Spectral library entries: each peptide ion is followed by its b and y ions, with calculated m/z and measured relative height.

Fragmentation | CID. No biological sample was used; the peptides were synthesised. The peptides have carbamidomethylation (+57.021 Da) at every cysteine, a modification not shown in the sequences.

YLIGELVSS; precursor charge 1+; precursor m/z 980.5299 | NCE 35
mass=390.2387 RelativeIntensity=2 assignment=b3
mass=534.2770 RelativeIntensity=1 assignment=y5
mass=576.3028 RelativeIntensity=16 assignment=b5
mass=591.2985 RelativeIntensity=4 assignment=y6
mass=689.3868 RelativeIntensity=35 assignment=b6
mass=704.3825 RelativeIntensity=10 assignment=y7
mass=788.4553 RelativeIntensity=100 assignment=b7
mass=875.4873 RelativeIntensity=61 assignment=b8

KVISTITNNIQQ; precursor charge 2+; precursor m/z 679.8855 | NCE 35
mass=228.1707 RelativeIntensity=2 assignment=b2
mass=275.1350 RelativeIntensity=27 assignment=y2
mass=341.2547 RelativeIntensity=22 assignment=b3
mass=372.2367 RelativeIntensity=2 assignment=b7^2+
mass=388.2191 RelativeIntensity=7 assignment=y3
mass=428.2867 RelativeIntensity=8 assignment=b4
mass=429.2582 RelativeIntensity=3 assignment=b8^2+
mass=486.2797 RelativeIntensity=8 assignment=b9^2+
mass=502.2620 RelativeIntensity=13 assignment=y4
mass=529.3344 RelativeIntensity=23 assignment=b5
mass=542.8217 RelativeIntensity=10 assignment=b10^2+
mass=606.8510 RelativeIntensity=48 assignment=b11^2+
mass=616.3049 RelativeIntensity=26 assignment=y5
mass=642.4185 RelativeIntensity=96 assignment=b6
mass=717.3526 RelativeIntensity=73 assignment=y6
mass=743.4662 RelativeIntensity=22 assignment=b7
mass=830.4366 RelativeIntensity=13 assignment=y7
mass=857.5091 RelativeIntensity=28 assignment=b8
mass=931.4843 RelativeIntensity=10 assignment=y8
mass=971.5520 RelativeIntensity=22 assignment=b9
mass=1018.5164 RelativeIntensity=42 assignment=y9
mass=1084.6361 RelativeIntensity=100 assignment=b10
mass=1131.6005 RelativeIntensity=11 assignment=y10
mass=1212.6947 RelativeIntensity=94 assignment=b11

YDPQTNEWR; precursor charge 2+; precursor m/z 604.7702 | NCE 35
mass=279.0975 RelativeIntensity=2 assignment=b2
mass=361.1983 RelativeIntensity=4 assignment=y2
mass=465.7250 RelativeIntensity=100 assignment=y7^2+
mass=490.2408 RelativeIntensity=1 assignment=y3
mass=523.2385 RelativeIntensity=2 assignment=y8^2+
mass=705.3315 RelativeIntensity=4 assignment=y5
mass=848.3421 RelativeIntensity=1 assignment=b7
mass=930.4428 RelativeIntensity=9 assignment=y7

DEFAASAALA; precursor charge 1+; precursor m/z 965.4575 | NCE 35
mass=621.2515 RelativeIntensity=2 assignment=b6
mass=692.2886 RelativeIntensity=6 assignment=b7
mass=763.3257 RelativeIntensity=34 assignment=b8
mass=876.4098 RelativeIntensity=100 assignment=b9